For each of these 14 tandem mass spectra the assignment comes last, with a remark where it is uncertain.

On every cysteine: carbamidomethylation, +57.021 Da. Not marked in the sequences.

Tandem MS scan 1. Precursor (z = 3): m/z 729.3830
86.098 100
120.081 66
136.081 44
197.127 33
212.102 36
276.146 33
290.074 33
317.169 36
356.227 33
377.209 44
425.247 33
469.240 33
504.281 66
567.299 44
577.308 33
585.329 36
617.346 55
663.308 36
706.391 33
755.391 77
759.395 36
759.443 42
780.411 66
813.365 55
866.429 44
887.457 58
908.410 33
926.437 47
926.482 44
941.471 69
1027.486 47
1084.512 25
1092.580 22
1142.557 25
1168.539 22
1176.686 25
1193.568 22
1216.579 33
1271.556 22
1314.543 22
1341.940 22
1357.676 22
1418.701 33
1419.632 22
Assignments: no assignments
Proposed peptides: no peptide assigned

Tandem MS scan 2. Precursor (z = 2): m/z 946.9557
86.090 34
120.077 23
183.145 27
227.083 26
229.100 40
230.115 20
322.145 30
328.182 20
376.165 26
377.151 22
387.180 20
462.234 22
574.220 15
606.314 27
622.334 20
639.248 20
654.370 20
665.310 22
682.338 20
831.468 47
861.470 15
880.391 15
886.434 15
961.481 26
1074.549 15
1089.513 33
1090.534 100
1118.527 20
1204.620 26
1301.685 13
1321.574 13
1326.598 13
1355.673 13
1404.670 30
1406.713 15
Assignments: no assignments
Proposed peptides: no peptide assigned

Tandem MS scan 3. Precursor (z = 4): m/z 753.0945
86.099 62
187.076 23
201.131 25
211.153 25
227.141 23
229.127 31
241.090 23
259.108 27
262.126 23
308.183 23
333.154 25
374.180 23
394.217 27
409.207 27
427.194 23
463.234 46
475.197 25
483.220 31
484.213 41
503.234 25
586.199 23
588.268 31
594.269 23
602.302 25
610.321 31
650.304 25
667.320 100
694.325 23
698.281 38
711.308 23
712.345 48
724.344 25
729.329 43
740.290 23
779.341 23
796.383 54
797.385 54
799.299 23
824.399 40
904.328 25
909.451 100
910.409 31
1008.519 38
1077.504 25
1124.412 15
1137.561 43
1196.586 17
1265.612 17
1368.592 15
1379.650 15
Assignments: no assignments
Proposed peptides: unknown

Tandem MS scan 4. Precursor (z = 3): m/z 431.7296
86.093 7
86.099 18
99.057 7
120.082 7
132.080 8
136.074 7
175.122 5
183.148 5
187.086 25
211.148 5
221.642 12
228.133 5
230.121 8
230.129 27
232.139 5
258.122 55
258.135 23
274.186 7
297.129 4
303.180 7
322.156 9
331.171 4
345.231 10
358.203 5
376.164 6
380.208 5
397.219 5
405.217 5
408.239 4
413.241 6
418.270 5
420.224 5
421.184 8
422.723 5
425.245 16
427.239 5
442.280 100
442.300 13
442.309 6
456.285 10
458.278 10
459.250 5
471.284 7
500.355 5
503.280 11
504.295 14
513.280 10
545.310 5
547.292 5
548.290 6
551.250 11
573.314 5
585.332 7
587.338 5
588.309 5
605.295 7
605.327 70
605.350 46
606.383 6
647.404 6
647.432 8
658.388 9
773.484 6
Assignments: no assignments
Proposed peptides: unidentified

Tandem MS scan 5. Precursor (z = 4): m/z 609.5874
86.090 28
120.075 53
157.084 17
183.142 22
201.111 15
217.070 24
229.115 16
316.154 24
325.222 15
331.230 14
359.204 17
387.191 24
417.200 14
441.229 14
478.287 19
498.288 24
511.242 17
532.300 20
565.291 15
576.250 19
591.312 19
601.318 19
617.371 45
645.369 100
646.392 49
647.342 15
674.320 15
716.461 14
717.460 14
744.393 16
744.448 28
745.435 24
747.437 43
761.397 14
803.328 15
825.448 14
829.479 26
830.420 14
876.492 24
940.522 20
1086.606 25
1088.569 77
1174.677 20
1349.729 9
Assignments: no assignments
Proposed peptides: none found

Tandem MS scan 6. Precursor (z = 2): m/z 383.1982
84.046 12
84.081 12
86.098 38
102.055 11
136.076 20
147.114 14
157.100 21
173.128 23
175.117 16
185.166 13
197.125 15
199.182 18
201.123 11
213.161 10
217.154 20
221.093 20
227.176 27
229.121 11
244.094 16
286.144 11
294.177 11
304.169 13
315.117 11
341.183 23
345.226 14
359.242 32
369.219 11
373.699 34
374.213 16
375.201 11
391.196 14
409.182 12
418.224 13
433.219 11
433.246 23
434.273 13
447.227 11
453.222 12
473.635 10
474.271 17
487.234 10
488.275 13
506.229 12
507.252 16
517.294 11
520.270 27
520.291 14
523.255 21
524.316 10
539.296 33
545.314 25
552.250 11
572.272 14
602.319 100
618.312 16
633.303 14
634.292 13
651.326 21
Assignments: 86.098 imm. L/I; 136.076 imm. Y; 175.117 y1; 221.093 b2; 229.121 y4-NH3²⁺; 244.094 int. GAD; 359.242 y3; 474.271 y4; 545.314 y5; 602.319 y6
Proposed peptides:
#1 YGADALR (0.75)

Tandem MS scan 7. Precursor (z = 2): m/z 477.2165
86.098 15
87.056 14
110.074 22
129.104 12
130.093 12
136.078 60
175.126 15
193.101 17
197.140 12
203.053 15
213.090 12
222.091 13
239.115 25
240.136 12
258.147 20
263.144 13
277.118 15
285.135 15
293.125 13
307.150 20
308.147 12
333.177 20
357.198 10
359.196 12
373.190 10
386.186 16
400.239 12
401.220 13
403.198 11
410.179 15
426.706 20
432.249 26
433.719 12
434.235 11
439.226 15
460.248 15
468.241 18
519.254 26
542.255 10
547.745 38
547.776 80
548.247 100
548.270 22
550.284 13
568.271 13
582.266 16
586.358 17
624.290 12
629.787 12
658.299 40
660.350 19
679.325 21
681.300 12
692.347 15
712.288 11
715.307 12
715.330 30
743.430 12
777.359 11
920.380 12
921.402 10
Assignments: 110.074 imm. H; 129.104 y1-H2O; 136.078 imm. Y; 239.115 b2; 258.147 y2-H2O; 386.186 b3; 426.706 y6²⁺; 439.226 y3; 568.271 y4; 715.330 y5
Proposed peptides:
#1 THFEYEK (0.45)

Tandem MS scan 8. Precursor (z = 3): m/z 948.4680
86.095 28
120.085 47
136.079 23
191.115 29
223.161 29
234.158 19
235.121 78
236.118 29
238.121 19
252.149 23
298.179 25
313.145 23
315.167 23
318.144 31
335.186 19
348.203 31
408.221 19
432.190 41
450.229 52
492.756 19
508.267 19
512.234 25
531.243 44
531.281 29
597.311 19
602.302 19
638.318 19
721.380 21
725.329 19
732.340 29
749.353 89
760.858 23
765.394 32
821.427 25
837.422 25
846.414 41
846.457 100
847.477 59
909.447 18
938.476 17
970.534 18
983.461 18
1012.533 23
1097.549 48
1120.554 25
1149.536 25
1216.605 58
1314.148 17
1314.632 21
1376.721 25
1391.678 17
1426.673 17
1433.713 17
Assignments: no assignments
Proposed peptides: none found

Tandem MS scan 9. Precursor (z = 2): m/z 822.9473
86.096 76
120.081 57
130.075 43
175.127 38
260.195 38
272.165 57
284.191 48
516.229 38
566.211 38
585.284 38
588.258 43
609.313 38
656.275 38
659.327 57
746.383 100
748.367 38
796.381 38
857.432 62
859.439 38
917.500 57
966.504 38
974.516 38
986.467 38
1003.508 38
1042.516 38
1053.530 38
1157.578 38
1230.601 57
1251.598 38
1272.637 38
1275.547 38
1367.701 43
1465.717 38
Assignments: no assignments
Proposed peptides: unassigned

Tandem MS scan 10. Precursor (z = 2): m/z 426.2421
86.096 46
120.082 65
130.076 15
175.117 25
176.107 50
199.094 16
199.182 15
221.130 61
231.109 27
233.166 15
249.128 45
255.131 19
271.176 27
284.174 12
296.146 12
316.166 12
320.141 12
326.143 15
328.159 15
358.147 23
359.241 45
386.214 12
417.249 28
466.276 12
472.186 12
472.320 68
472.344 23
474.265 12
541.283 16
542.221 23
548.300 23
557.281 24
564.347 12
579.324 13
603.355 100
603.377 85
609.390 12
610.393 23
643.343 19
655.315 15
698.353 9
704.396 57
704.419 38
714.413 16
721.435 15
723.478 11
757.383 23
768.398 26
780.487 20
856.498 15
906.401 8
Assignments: 86.096 imm. L/I; 120.082 imm. F; 175.117 y1; 221.130 a2; 231.109 b2-H2O; 249.128 b2; 271.176 y2-NH3; 316.166 int. MLA; 359.241 y3; 472.320 y4; 603.355 y5; 704.419 y6
Proposed peptides:
#1 FTMLALR (0.85)
Calculated monoisotopic mass: 850.4735 Da | Backbone bonds with an ion: 5 of 6 | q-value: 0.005 | Order not shown by the fragments: A5-L6

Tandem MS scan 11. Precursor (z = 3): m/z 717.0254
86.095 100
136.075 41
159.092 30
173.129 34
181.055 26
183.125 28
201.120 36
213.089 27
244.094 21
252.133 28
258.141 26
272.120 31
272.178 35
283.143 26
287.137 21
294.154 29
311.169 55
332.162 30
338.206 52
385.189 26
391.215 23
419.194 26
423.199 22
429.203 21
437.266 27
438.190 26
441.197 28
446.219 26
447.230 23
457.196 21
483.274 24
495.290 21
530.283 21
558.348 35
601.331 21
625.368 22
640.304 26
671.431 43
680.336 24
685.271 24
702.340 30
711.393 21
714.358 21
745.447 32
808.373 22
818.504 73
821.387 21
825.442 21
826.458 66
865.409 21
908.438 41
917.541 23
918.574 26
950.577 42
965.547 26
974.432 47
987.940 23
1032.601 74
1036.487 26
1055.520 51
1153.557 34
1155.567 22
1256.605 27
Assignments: no assignments
Proposed peptides: not identified

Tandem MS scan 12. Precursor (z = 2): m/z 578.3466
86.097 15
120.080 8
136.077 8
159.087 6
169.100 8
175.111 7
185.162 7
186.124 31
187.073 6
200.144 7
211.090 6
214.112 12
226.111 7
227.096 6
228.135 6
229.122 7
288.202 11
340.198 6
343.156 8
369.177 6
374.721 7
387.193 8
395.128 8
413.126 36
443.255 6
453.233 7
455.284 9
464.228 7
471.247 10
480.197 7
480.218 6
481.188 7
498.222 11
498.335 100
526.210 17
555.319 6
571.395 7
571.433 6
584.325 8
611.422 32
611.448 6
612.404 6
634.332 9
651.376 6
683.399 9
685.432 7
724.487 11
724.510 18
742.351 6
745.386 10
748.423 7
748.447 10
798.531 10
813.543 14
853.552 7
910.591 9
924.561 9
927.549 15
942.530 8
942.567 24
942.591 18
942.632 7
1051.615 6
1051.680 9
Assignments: no assignments
Proposed peptides: no reliable match

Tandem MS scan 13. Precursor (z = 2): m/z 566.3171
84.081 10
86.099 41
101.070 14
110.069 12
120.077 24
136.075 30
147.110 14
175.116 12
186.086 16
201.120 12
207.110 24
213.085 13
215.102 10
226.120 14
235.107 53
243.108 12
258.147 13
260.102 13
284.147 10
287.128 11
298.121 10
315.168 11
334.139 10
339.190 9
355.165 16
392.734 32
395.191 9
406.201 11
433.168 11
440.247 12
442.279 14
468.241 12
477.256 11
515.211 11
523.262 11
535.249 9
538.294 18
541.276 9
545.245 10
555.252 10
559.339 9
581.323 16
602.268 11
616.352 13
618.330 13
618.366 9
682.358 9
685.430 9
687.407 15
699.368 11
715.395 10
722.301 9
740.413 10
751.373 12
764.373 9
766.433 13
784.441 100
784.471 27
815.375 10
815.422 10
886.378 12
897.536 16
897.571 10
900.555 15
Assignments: 84.081 imm. K-NH3; 86.099 imm. L/I; 101.070 imm. Q; 136.075 imm. Y; 207.110 a2; 235.107 b2; 392.734 y7²⁺; 468.241 int. LPQE; 559.339 y5; 687.407 y6; 766.433 y7-H2O; 784.471 y7; 815.422 b7; 897.536 y8
Proposed peptides:
#1 AYLPQELLGK (0.75)

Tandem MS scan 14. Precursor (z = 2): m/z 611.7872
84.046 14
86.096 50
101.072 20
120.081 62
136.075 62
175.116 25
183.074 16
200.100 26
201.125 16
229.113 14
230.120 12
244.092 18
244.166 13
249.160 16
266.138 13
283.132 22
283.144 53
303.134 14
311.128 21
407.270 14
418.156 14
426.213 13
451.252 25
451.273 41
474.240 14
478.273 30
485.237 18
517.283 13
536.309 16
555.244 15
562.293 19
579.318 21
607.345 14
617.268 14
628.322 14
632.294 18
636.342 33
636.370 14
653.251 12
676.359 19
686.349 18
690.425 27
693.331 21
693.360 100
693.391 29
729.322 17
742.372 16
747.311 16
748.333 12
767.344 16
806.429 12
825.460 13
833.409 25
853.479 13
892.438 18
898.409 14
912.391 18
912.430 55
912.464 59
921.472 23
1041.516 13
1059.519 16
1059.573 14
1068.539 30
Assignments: 84.046 imm. E-H2O; 86.096 imm. L/I; 120.081 imm. F; 136.075 imm. Y; 283.144 a2; 407.270 y3; 536.309 y4; 607.345 y5; 1041.516 y9-H2O; 1059.519 y9
Proposed peptides:
#1 YFSSMAEFLK (0.80)

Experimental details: Sample source (organism): Homo sapiens. One-shot shotgun proteome profiling of a human induced pluripotent stem cell line without prefractionation, using a long monolithic silica C18 capillary column and a long gradient. Measurements were made in triplicate to build a customised protein database. Protein cleavage by trypsin. Instrument used: TripleTOF 5600.